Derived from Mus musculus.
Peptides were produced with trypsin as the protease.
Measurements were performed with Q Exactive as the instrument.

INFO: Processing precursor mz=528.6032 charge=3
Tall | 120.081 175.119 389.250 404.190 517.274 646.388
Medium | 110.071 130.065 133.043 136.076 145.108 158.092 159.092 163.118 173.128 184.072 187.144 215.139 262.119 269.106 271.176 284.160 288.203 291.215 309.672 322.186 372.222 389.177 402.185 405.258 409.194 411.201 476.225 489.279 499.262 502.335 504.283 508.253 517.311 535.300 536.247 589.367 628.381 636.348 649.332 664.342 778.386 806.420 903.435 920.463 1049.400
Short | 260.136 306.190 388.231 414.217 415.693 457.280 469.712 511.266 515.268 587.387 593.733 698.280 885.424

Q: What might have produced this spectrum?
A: [iTRAQ4plex]-SGDLFNC[Carbamidomethyl]GSLTIR
ID confidence: 0.99
Could also be: none in contention

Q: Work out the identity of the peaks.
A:
- Imm-F, 120.081
- Imm-C(cam), 133.043
- tag ion, 145.108
- y1-17, 158.092
- y1, 175.119
- internal-LT-28, 187.144
- internal-LT, 215.139
- internal-FN, 262.119
- y2-17, 271.176
- y2, 288.203
- y3-17, 372.222
- y3, 389.250
- b3, 404.190
- a4, 489.279
- b4-18, 499.262
- y4, 502.335
- b4, 517.274
- y5, 589.367
- y6-18, 628.381
- a5, 636.348
- y6, 646.388
- b5, 664.342
- b6, 778.386
- y7, 806.420
- y8-17, 903.435
- y8, 920.463

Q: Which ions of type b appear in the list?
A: b3, b4, b5 and b6.

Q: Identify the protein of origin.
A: 2-oxoisovalerate dehydrogenase subunit beta, mitochondrial (Bckdhb, Q6P3A8), residues 169 to 181.